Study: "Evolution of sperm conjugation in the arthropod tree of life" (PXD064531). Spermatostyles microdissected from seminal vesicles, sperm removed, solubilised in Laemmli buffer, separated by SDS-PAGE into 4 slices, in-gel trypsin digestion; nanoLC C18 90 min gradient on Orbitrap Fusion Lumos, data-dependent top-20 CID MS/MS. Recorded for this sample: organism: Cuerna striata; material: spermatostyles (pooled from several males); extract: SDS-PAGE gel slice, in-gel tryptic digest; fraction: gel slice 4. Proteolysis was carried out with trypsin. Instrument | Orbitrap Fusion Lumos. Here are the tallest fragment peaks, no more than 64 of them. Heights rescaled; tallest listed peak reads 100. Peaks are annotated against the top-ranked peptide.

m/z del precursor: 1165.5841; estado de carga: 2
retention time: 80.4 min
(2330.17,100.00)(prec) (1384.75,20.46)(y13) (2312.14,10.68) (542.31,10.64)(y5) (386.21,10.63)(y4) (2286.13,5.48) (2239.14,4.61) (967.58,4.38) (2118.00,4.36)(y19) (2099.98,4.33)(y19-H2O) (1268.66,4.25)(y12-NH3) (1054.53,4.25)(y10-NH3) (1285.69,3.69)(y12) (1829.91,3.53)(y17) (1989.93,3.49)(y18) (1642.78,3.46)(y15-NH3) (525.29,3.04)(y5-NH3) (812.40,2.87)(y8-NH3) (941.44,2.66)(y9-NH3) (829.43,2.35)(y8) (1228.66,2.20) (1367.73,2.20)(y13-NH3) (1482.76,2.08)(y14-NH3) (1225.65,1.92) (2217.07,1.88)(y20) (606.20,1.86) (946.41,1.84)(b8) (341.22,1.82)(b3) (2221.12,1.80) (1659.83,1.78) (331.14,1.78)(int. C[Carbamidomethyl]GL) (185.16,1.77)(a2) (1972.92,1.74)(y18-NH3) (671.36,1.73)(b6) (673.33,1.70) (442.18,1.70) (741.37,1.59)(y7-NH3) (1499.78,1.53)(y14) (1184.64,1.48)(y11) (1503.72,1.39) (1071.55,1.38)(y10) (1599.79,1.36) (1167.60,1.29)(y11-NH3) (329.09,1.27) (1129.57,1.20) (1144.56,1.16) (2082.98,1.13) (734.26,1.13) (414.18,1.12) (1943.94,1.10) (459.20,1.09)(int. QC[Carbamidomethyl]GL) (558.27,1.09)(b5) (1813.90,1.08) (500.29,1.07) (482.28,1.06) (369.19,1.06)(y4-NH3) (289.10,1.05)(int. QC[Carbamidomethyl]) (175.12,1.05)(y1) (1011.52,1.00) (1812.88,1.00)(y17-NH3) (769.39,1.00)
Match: LVQC[Carbamidomethyl]GLC[Carbamidomethyl]DVTILEATDRPGGR (very high)
Elemental formula: C96H164N30O33S2
Calculated mass: 2329.1519 Da
Precursor error: +0.8 ppm
Explained intensity: 80%
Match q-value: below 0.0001
Protein: Amine oxidase domain-containing protein (g.28406, A0A1B6GBZ3)
Residues: 99-119